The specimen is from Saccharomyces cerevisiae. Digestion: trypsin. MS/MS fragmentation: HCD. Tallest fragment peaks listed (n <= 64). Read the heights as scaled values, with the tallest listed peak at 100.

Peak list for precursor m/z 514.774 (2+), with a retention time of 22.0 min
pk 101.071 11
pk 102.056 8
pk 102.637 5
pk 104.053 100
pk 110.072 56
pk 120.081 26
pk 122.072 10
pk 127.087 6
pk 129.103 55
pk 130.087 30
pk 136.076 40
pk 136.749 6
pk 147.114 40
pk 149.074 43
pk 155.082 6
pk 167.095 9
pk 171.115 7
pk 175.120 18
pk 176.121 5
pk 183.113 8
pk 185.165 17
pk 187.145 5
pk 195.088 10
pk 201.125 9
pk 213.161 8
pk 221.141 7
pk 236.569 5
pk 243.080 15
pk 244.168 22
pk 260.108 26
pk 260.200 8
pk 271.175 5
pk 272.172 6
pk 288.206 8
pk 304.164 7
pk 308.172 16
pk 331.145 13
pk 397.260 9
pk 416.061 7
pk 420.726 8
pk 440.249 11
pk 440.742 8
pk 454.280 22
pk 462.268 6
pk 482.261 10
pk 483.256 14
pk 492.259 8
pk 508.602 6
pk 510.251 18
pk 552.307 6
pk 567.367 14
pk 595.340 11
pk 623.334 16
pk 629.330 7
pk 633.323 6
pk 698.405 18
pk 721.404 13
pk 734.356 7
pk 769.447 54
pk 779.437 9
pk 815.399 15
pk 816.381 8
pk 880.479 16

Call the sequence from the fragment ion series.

A neutral mass of 1027.533 Da follows from the precursor at m/z 514.774 with charge 2+.

y series (read from the C-terminus; start 19.018, water plus a proton):
y1 147.114: +128.096 = K
y2 260.200: +113.086 = L/I
y3 397.260: +137.060 = H
y4 454.280: +57.020 = G
y5 567.367: +113.087 = L/I
y6 698.405: +131.038 = M
y7 769.447: +71.042 = A
Gap between the last y ion and the whole peptide (MH+): 259.09 = possibly C + R, or M + Q (order not shown)

b series (read from the N-terminus; start 1.007, a proton):
b2 260.108: +259.101 = possibly C + R, or M + Q (order not shown)
b3 331.145: +71.037 = A

So far the sequence reads (259.101 Da)AMLGHLK, with masses in place of the unread parts. L is written for L/I.

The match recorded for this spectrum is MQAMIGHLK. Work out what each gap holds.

Gap 259.101 -> MQ (259.099)
Calculated mass 1027.531 Da; observed 1027.533 Da.

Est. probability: 0.99
Assigned peaks: y1 +K at 147.114; y2 +L at 260.200; y3 +H at 397.260; y4 +G at 454.280; y5 +I at 567.367; y6 +M at 698.405; y7 +A at 769.447; b2 +MQ at 260.108; b3 +A at 331.145; y1-H2O at 129.103; y1-NH3 at 130.087; y8-NH3 at 880.479; y8-NH3^2+ at 440.742; b2-NH3 at 243.080; internal GH-CO at 167.095; internal IG at 171.115; internal GH at 195.088; internal IGH at 308.172; immonium Q at 101.071; immonium M at 104.053; immonium H at 110.072